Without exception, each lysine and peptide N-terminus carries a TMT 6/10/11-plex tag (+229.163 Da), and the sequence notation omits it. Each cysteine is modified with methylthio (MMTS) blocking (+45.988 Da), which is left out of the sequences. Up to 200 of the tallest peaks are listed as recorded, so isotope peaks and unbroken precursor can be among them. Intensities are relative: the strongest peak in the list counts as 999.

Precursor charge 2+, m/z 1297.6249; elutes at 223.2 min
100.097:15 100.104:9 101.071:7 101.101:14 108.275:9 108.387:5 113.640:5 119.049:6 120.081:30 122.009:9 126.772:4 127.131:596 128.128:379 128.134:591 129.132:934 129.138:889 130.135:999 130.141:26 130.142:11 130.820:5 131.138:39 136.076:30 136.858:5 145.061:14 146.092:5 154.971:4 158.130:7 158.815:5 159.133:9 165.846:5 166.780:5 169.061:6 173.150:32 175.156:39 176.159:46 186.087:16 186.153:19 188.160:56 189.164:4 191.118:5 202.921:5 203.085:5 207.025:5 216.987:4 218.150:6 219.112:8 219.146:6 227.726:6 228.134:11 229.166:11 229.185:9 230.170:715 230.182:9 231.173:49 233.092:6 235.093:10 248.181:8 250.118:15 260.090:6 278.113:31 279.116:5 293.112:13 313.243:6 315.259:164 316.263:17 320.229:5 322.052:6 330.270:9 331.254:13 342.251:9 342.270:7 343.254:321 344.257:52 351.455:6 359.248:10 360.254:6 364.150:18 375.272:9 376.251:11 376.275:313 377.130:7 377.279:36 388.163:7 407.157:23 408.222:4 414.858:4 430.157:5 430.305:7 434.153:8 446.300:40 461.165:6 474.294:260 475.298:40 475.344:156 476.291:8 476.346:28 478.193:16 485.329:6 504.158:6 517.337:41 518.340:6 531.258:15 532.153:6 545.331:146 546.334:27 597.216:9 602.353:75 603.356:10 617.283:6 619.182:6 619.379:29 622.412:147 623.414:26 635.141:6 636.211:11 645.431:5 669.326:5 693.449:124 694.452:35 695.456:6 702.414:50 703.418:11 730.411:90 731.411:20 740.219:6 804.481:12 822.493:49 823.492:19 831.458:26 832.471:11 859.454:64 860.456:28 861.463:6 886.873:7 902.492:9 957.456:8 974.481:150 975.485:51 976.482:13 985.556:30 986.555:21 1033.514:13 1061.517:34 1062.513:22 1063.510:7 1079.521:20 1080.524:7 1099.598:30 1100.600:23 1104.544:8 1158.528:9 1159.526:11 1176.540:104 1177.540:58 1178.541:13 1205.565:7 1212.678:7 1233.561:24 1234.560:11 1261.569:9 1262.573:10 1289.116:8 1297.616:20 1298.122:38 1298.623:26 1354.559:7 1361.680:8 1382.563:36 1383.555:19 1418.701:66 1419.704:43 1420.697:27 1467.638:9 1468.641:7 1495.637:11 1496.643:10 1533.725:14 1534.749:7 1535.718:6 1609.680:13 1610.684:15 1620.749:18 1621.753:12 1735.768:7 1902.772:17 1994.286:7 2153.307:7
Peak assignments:
reporter	130.135
reporter	129.132
reporter	129.138
cleaved tag	230.170
reporter	127.131
reporter	128.134
reporter	128.128
b1	343.254
y1	376.275
b2	474.294
a1	315.259
y2	475.344
b7	974.481
y3	622.412
b3	545.331
y4	693.449
b9	1176.540
b5	730.411
b4	602.353
y10	1418.701
b6	859.454
b9 M+1	1177.540
b1 M+1	344.257
b7 M+1	975.485
a5	702.414
y5	822.493
cleaved tag M+1	231.173
y10 M+1	1419.704
a3	517.337
a2	446.300
b2 M+1	475.298
reporter	131.138
p 2+ M+1	1298.122
y1 M+1	377.279
b11	1382.563
y4 M+1	694.452
b8	1061.517
int NY	278.113
y6	985.556
immonium Y	136.076
y7	1099.598
immonium F	120.081
y2 M+1	476.346
b6 M+1	860.456
y10 M+2	1420.697
b3 M+1	546.334
a6	831.458
p 2+ M+2	1298.623
y3 M+1	623.414
reporter	130.141
b10	1233.561
int NYE	407.157
y7 M+1	1100.600
b8 M+1	1062.513
y6 M+1	986.555
b5 M+1	731.411
p 2+	1297.616
b11 M+1	1383.555
y5 M+1	823.492
y12	1620.749
int YEA	364.150
a1 M+1	316.263
int GQ	186.087
int NYEA	478.193
b13 M+1	1610.684
int NY-CO	250.118
y11	1533.725
int YE	293.112
b7 M+2	976.482
b13	1609.680
b9 M+2	1178.541
a8	1033.514
y5-H2O	804.481
y12 M+1	1621.753
b12	1495.637
b9-H2O M+1	1159.526
a5 M+1	703.418
int IN	228.134
reporter	130.142
b10 M+1	1234.560
y1-NH3	359.248
b4 M+1	603.356
b12 M+1	1496.643
b9-H2O	1158.528
a12	1467.638
p-NH3 2+	1289.116
int GCIN	434.153
b7-NH3	957.456
int AF	219.112
y9	1361.680
immonium Q	101.071
a11	1354.559
a12 M+1	1468.641
int CIN	377.130
b8 M+2	1063.510
int MAGQ	388.163
y8	1212.678
a10	1205.565
int SN(deam)G	260.090
y4 M+2	695.456
int N(deam)GC	322.052
b6 M+2	861.463
a3 M+1	518.340
y1-NH3 M+1	360.254
int MA	203.085
int GC	207.025
int GQED	430.157
int AF-CO	191.118
int NY M+1	279.116
Possible sequences:
1) LMAGQEDSN(deam)GCINYEAFVK | 0.99
Modified residues: deamidation on N9
Molecular formula: C106[13C]8H178N24[15N]2O36S3
Error: +3.2 ppm
Explained intensity: 92%
Backbone bonds with an ion: 18 of 18
Measured neutral mass: 2593.235 Da
Residues the ladder does not order: none

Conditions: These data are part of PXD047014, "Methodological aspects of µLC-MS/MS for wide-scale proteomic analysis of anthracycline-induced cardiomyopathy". The sample was taken from Oryctolagus cuniculus. Experimental condition: strain: New Zealand White; material: left ventricular myocardium; tmt channels: daunorubicin-treated and saline control, 3 animals each. Proteins were proteolysed with trypsin. Fragment spectra were generated by HCD and measured on Q Exactive.